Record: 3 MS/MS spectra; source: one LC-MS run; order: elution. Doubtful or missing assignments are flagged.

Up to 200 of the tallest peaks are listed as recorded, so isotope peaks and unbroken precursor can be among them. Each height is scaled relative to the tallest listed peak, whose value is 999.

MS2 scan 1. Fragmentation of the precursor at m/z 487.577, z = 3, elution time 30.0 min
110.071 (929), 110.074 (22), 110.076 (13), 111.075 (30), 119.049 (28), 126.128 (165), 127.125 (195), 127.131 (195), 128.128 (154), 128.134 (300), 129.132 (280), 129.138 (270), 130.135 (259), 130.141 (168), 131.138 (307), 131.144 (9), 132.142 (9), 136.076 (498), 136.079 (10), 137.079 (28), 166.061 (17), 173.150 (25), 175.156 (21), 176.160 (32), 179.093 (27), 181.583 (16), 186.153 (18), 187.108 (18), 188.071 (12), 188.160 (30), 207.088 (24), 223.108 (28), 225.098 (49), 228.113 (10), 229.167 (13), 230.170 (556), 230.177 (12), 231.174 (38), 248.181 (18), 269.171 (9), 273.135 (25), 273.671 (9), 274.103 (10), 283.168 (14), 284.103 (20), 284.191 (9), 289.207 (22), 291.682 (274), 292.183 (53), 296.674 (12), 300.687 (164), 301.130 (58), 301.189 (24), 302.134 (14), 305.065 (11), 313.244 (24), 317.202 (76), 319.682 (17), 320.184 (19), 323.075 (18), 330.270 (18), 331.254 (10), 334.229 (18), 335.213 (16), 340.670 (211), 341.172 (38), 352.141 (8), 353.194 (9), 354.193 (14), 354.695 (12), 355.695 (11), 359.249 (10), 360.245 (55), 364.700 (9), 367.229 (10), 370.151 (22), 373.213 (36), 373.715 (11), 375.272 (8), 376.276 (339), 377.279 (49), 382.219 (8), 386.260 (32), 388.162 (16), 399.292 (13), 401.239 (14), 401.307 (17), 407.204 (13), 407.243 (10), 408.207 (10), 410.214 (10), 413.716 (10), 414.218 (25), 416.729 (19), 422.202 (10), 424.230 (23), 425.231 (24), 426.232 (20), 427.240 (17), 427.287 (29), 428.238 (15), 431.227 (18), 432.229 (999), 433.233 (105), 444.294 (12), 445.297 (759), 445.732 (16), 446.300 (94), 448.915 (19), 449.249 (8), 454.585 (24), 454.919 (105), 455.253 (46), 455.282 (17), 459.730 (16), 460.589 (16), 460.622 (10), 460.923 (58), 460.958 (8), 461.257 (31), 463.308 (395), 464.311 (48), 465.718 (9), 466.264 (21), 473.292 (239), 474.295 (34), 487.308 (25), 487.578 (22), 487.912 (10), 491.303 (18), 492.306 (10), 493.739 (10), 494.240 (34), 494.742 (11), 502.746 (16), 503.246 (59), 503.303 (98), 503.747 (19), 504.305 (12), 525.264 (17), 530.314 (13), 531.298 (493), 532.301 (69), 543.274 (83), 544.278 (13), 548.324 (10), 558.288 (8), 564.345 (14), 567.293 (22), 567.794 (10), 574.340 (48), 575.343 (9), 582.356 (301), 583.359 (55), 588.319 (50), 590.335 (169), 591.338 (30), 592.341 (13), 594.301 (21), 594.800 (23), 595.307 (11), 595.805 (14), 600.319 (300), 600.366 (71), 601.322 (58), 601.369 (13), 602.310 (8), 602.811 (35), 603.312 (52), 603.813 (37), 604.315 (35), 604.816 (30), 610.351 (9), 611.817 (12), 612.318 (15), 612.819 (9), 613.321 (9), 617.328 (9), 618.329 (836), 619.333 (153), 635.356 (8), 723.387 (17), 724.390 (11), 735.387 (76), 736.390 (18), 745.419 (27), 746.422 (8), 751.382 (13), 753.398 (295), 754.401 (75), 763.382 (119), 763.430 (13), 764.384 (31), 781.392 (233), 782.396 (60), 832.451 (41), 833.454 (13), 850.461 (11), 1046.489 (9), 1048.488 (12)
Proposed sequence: [TMT6plex]-SDVSYHS[Phospho]K[TMT6plex] [0.99]
Explained intensity: 79%; Bond coverage: 7 of 7; From protein: Uncharacterized protein (PF3D7_1312800, Q8IEJ4); Order not shown by the fragments: none
Interpreted peaks: 110.071 = imm. H, 111.075 = imm. H iso1, 126.128 = reporter ion, 127.125 = reporter ion, 127.131 = reporter ion, 128.128 = reporter ion, 128.134 = reporter ion, 129.132 = reporter ion, 129.138 = reporter ion, 130.135 = reporter ion, 130.141 = reporter ion, 131.138 = reporter ion, 131.144 = reporter ion, 132.142 = reporter ion iso1, 136.076 = imm. Y, 137.079 = imm. Y iso1, 187.108 = int VS, 230.170 = cleaved tag, 231.174 = cleaved tag iso1, 273.135 = int YH-CO, 289.207 = a1, 291.682 = y3-H3PO4++, 292.183 = y3-H3PO4++ iso1, 301.130 = int YH, 302.134 = int DVS, 305.065 = int HS[Phospho], 317.202 = b1, 340.670 = y3++, 341.172 = y3++ iso1, 359.249 = y1-NH3, 370.151 = int SYH-H2O, 373.213 = y4-H3PO4++, 373.715 = y4-H3PO4++ iso1, 376.276 = y1, 377.279 = y1 iso1, 388.162 = int SYH, 414.218 = b2-H2O, 416.729 = y5-H3PO4++, 422.202 = y4++, 432.229 = b2, 433.233 = b2 iso1, 445.297 = y2-H3PO4, 446.300 = y2-H3PO4 iso1, 454.919 = p-H3PO4+++, 455.253 = p-H3PO4+++ iso1, 459.730 = b6++, 465.718 = y5++, 466.264 = y6-H3PO4++, 487.578 = p+++, 487.912 = p+++ iso1, 494.240 = b7-H3PO4++, 494.742 = b7-H3PO4++ iso1, 503.303 = a3, 504.305 = a3 iso1, 525.264 = y2-H2O, 531.298 = b3, 532.301 = b3 iso1, 543.274 = y2, 544.278 = y2 iso1, 582.356 = y3-H3PO4, 583.359 = y3-H3PO4 iso1, 590.335 = a4, 591.338 = a4 iso1, 592.341 = a4 iso2, 600.319 = b4-H2O, 601.322 = b4-H2O iso1, 618.329 = b4, 619.333 = b4 iso1, 745.419 = y4-H3PO4, 746.422 = y4-H3PO4 iso1, 753.398 = a5, 754.401 = a5 iso1, 763.382 = b5-H2O, 764.384 = b5-H2O iso1, 781.392 = b5, 782.396 = b5 iso1, 832.451 = y5-H3PO4, 833.454 = y5-H3PO4 iso1

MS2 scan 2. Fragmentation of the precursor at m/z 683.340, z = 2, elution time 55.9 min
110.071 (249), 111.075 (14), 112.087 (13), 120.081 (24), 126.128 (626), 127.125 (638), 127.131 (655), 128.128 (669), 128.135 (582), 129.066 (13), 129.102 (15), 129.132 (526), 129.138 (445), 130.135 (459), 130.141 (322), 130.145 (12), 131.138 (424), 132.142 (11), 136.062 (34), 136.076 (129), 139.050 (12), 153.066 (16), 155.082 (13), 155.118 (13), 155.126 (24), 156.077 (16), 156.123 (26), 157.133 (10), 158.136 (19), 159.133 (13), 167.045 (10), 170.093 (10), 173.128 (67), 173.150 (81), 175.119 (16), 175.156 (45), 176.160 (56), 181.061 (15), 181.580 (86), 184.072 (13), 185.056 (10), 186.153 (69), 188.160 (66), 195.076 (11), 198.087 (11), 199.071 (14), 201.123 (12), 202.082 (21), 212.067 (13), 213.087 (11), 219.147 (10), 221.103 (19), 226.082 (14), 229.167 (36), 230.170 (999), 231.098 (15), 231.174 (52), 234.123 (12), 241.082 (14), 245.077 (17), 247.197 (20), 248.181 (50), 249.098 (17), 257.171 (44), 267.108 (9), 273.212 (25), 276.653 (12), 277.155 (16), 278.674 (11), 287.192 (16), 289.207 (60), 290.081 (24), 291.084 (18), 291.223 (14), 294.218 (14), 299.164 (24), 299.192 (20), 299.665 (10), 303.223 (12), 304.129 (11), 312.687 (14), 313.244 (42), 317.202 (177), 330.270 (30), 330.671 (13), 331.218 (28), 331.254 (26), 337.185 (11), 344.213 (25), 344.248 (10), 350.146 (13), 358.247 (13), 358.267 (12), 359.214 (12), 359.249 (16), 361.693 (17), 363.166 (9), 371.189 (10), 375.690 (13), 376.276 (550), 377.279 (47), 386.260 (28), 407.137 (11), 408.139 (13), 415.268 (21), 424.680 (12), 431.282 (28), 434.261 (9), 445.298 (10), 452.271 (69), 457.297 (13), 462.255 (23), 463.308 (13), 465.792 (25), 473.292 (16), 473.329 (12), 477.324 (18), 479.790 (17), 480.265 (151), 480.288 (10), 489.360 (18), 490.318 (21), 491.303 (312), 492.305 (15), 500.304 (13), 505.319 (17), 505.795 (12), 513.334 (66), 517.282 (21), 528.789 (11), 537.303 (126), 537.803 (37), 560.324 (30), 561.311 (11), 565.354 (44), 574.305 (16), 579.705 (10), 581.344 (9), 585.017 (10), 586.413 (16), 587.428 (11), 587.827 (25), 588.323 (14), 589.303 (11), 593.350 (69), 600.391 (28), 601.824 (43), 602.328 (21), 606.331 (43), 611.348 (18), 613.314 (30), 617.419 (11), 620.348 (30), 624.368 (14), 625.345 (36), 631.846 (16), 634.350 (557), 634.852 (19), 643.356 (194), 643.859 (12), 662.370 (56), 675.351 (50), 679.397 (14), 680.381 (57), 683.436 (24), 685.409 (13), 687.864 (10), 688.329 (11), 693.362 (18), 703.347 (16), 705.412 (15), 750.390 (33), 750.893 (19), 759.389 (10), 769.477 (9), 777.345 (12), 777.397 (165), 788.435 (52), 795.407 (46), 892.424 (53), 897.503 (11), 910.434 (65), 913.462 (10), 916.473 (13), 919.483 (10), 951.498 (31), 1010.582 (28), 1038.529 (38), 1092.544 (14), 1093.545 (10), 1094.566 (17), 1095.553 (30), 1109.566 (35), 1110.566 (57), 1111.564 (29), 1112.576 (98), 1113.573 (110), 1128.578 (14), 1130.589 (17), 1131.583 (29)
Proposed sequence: [TMT6plex]-SYIS[Phospho]DDK[TMT6plex] [0.99]
Explained intensity: 69%; Bond coverage: 6 of 6; From protein: RNA-binding protein, putative (PF3D7_1110400, Q8IIQ7); Order not shown by the fragments: none
Interpreted peaks: 126.128 = reporter ion, 127.125 = reporter ion, 127.131 = reporter ion, 128.128 = reporter ion, 128.135 = reporter ion, 129.132 = reporter ion, 129.138 = reporter ion, 130.135 = reporter ion, 130.141 = reporter ion, 130.145 = reporter ion, 131.138 = reporter ion, 132.142 = reporter ion iso1, 136.076 = imm. Y, 230.170 = cleaved tag, 231.174 = cleaved tag iso1, 289.207 = a1, 317.202 = b1, 358.267 = y1-H2O, 359.249 = y1-NH3, 376.276 = y1, 377.279 = y1 iso1, 452.271 = a2, 462.255 = b2-H2O, 473.292 = y2-H2O, 480.265 = b2, 491.303 = y2, 492.305 = y2 iso1, 565.354 = a3, 588.323 = y3-H2O, 589.303 = y3-NH3, 593.350 = b3, 606.331 = y3, 634.350 = p-H3PO4++, 634.852 = p-H3PO4++ iso1, 662.370 = b4-H3PO4, 675.351 = y4-H3PO4, 777.397 = b5-H3PO4, 788.435 = y5-H3PO4, 892.424 = b6-H3PO4, 951.498 = y6-H3PO4

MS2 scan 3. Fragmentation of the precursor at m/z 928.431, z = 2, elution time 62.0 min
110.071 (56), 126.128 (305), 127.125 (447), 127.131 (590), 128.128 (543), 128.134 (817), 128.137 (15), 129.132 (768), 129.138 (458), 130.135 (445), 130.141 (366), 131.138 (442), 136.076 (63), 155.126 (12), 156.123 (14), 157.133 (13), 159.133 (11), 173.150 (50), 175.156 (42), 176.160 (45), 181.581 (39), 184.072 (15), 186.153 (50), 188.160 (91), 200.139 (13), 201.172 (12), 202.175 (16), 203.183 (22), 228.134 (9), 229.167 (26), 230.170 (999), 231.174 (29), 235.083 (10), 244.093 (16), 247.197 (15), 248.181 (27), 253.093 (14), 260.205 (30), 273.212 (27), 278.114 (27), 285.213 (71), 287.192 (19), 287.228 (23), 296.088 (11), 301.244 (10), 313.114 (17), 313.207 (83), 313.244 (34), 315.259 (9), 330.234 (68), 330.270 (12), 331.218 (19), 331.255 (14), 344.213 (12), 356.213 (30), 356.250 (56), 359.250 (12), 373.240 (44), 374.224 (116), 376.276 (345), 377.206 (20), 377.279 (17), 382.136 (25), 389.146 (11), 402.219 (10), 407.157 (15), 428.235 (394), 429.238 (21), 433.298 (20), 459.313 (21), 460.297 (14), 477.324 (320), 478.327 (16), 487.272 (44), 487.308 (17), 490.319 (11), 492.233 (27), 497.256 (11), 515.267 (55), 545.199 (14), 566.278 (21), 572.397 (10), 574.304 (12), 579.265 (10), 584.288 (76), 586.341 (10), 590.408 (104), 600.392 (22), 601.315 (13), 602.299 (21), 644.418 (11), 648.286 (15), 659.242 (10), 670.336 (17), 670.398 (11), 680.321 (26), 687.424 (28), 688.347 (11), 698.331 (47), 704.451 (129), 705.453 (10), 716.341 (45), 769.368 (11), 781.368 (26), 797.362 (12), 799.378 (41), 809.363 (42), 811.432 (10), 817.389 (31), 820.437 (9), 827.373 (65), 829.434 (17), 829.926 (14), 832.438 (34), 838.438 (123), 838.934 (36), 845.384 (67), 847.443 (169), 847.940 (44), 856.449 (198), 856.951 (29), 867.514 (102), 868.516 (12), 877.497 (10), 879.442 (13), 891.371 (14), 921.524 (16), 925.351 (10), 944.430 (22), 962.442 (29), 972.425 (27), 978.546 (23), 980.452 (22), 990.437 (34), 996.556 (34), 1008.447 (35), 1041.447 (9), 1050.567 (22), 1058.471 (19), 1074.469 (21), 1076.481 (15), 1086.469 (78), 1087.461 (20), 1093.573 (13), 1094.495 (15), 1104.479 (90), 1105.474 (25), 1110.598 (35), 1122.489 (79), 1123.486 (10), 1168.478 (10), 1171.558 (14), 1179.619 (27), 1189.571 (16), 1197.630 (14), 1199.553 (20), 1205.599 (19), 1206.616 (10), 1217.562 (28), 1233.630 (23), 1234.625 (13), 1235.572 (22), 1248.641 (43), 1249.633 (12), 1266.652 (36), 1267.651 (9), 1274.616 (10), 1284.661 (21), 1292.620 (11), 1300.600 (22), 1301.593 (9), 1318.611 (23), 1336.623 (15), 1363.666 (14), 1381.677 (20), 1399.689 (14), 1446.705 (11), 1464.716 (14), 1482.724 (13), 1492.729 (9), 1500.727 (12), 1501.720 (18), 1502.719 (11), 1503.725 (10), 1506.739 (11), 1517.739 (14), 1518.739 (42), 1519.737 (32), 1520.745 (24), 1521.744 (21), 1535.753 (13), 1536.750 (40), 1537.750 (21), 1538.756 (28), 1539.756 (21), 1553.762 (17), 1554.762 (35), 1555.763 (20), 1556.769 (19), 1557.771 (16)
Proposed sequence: [TMT6plex]-M[Oxidation]DSS[Phospho]NEYNITK[TMT6plex] [0.70]; [TMT6plex]-M[Oxidation]DS[Phospho]SNEYNITK[TMT6plex] [0.30]
From protein: Uncharacterized protein (PF3D7_1327300, A0A5K1K8E0)
Interpreted peaks for the first candidate: 126.128 = reporter ion, 127.125 = reporter ion, 127.131 = reporter ion, 128.128 = reporter ion, 128.134 = reporter ion, 128.137 = reporter ion, 129.132 = reporter ion, 129.138 = reporter ion, 130.135 = reporter ion, 130.141 = reporter ion, 131.138 = reporter ion, 136.076 = imm. Y, 230.170 = cleaved tag, 231.174 = cleaved tag iso1, 359.250 = y1-NH3, 376.276 = y1, 377.206 = b1, 377.279 = y1 iso1, 389.146 = int NEY-H2O, 407.157 = int NEY, 428.235 = b2-CH4SO, 429.238 = b2-CH4SO iso1, 459.313 = y2-H2O, 460.297 = y2-NH3, 477.324 = y2, 478.327 = y2 iso1, 492.233 = b2, 515.267 = b3-CH4SO, 572.397 = y3-H2O, 579.265 = b3, 590.408 = y3, 648.286 = b4-H3PO4, 687.424 = y4-NH3, 704.451 = y4, 705.453 = y4 iso1, 867.514 = y5, 868.516 = y5 iso1, 879.442 = p-H3PO4++, 891.371 = b6-H3PO4, 925.351 = b6-CH4SO, 978.546 = y6-H2O, 996.556 = y6, 1093.573 = y7-NH3, 1110.598 = y7, 1168.478 = b8-H3PO4, 1179.619 = y8-H3PO4, 1266.652 = y9-H3PO4, 1267.651 = y9-H3PO4 iso1, 1381.677 = y10-H3PO4

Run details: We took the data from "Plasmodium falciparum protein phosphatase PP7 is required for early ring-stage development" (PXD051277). Sample: Plasmodium falciparum 3D7. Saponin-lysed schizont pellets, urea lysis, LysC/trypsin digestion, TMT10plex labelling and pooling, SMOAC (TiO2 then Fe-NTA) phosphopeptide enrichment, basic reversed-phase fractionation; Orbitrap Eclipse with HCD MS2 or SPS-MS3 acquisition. Sample conditions: strain: 3D7 DiCre PP7-HA:loxP; material: schizonts (saponin-lysed parasite pellet); medium: RPMI 1640 with Albumax II in human erythrocytes; extract: SMOAC phosphopeptide enrichment, basic reversed-phase fractionation; tmt channels: vehicle (DMSO) vs rapamycin-induced PP7 disruption, 5 each; fraction: fraction 4. Cleaved with trypsin. Fragmentation was carried out by HCD, with Orbitrap Eclipse as the instrument.